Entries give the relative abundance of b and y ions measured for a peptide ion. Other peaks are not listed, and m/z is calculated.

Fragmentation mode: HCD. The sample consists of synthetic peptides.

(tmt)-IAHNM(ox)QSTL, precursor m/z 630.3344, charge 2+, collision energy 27
(233.150,6) = y2
(320.182,2) = y3
(333.200,5) = b4++
(343.254,8) = b1
(406.718,26) = b5++
(414.291,9) = b2
(448.240,11) = y4
(470.747,100) = b6++
(514.263,81) = b7++
(551.350,24) = b3
(564.787,48) = b8++
(595.276,3) = y5
(665.393,15) = b4
(709.319,6) = y6
(812.429,15) = b5
(846.377,3) = y7
(917.415,4) = y8
(940.487,3) = b6

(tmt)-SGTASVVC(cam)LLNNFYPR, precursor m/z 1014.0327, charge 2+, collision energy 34
(175.119,35) = y1
(272.172,54) = y2
(317.202,57) = b1
(374.224,24) = b2
(435.235,28) = y3
(475.271,72) = b3
(546.308,77) = b4
(633.341,88) = b5
(732.409,95) = b6
(810.389,54) = y6
(831.477,100) = b7
(923.473,40) = y7
(991.508,73) = b8
(1104.592,47) = b9
(1196.588,93) = y9
(1295.656,93) = y10
(1394.725,33) = y11
(1481.757,33) = y12
(1552.794,47) = y13

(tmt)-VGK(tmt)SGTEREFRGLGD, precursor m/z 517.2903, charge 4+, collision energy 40
(134.045,100) = y1
(191.066,87) = y2
(329.239,25) = b1
(372.263,39) = b3++
(386.260,10) = b2
(415.779,20) = b4++
(425.259,30) = b8+++
(444.289,62) = b5++
(468.273,17) = b9+++
(475.246,59) = y8++
(494.813,57) = b6++
(539.767,6) = y9++
(559.335,70) = b7++
(569.330,10) = b11+++
(579.974,39) = y14+++
(618.802,6) = y11++
(662.318,9) = y12++
(664.341,57) = y6
(793.384,39) = y7
(840.947,7) = y13++
(869.458,12) = y14++

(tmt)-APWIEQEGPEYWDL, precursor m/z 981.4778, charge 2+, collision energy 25
(247.129,4) = y2
(301.207,36) = b1
(398.260,2) = b2
(433.208,26) = y3
(584.339,19) = b3
(596.271,10) = y4
(697.423,53) = b4
(822.367,16) = y6
(826.466,46) = b5
(879.388,18) = y7
(954.525,52) = b6
(1008.431,5) = y8
(1083.567,100) = b7
(1136.490,5) = y9
(1140.589,76) = b8
(1366.684,54) = b10
(1529.747,46) = b11